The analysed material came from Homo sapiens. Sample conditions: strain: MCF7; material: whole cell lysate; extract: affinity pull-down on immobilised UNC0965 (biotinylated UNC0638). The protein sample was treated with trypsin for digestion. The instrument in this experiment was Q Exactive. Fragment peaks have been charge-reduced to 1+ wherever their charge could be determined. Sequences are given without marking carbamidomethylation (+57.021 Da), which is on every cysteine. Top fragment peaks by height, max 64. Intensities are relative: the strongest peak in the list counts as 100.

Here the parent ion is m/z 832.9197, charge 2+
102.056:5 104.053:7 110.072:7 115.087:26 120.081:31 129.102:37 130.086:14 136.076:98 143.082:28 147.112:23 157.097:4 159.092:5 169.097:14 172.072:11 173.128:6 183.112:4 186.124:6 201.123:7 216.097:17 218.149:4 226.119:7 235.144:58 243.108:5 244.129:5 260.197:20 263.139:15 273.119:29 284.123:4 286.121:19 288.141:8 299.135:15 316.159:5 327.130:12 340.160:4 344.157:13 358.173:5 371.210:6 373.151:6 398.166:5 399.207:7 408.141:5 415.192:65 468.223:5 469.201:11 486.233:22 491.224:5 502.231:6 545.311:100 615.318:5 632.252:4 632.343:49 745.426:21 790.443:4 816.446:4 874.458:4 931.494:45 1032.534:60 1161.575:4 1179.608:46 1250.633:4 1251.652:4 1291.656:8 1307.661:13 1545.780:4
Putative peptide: (carb)-VTNGAFTGEISPGMIK
Estimated confidence: leaning
Measured neutral mass: 1663.825 Da
Labelled peaks:
102.056 5 E immonium
104.053 7 M immonium
110.072 7 ?
115.087 26 a1+
120.081 31 F immonium
129.102 37 y1-H2O+
130.086 14 y1-NH3+
136.076 98 ?
143.082 28 b1+
147.112 23 y1+
157.097 4 ?
159.092 5 ?
169.097 14 ?
172.072 11 int(NG)
173.128 6 int(IS-CO)
183.112 4 int(IS-H2O)
186.124 6 ?
201.123 7 int(IS)
216.097 17 int(TN)
218.149 4 ?
226.119 7 b2-H2O+
235.144 58 ?
243.108 5 int(NGA)
244.129 5 b2+
260.197 20 y2+
263.139 15 ?
273.119 29 int(TNG)
284.123 4 ?
286.121 19 int(PGM)
288.141 8 ?
299.135 15 ?
316.159 5 ?
327.130 12 ?
340.160 4 b3-H2O+
344.157 13 int(TNGA)
358.173 5 b3+
371.210 6 ?
373.151 6 int(SPGM)
398.166 5 b4-NH3+
399.207 7 int(PGMI)
408.141 5 ?
415.192 65 b4+
468.223 5 b5-H2O+
469.201 11 b5-NH3+
486.233 22 b5+
491.224 5 ?
502.231 6 ?
545.311 100 y5+
615.318 5 y6-NH3+
632.252 4 ?
632.343 49 y6+
745.426 21 y7+
790.443 4 ?
816.446 4 ?
874.458 4 y8+
931.494 45 y9+
1032.534 60 y10+
1161.575 4 ?
1179.608 46 y11+
1250.633 4 y12+
1251.652 4 ?
1291.656 8 ?
1307.661 13 y13+
1545.780 4 ?